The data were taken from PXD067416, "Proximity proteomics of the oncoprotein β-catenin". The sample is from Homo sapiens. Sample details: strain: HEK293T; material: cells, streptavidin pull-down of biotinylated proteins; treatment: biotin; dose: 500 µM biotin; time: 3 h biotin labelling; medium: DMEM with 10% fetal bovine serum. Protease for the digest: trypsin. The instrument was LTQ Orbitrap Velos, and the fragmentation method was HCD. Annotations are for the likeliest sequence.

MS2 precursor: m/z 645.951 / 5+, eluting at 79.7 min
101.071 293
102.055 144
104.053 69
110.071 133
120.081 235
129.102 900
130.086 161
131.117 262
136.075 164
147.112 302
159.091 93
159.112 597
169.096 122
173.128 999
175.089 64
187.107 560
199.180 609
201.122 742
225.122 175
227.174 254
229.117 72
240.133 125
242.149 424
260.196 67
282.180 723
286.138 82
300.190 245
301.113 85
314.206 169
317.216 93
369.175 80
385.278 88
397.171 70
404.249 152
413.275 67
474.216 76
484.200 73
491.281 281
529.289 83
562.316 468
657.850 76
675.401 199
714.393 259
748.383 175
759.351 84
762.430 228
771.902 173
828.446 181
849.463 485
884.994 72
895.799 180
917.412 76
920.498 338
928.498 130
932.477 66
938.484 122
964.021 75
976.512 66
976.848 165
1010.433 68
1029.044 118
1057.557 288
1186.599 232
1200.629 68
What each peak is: 147.112 y1, 260.196 y2, 317.216 y3, 159.112 y3 2+, 404.249 y4, 491.281 y5, 562.316 y6, 675.401 y7, 762.430 y8, 849.463 y9, 920.498 y10, 1057.557 y11, 1186.599 y12, 657.850 y13 2+, 714.393 y14 2+, 771.902 y15 2+, 828.446 y16 2+, 884.994 y17 2+, 928.498 y18 2+, 964.021 y19 2+, 1200.629 y23 2+, 895.799 y26 3+, 938.484 y27 3+, 187.107 b2, 300.190 b3, 413.275 b4, 129.102 y1-H2O, 130.086 y1-NH3, 169.096 b2-H2O, 282.180 b3-H2O, 385.278 a4, 173.128 internal SL-CO, 199.180 internal LL-CO, 201.122 internal SL, 227.174 internal LL, 229.117 internal DL, 242.149 internal LQ, 286.138 internal GDL, 301.113 internal QGD, 314.206 internal SLL, 474.216 internal SEKE, 101.071 Imm-Q, 102.055 Imm-E, 110.071 Imm-H
Proposed peptides:
1. VSLLQGDLSEKEASLLDLKEHASSLASSGLK - 99%
Modified residues: none
Formula: C139H237N37O50
Intensity explained: 84%
Bond coverage: 24 of 30
Species: Homo sapiens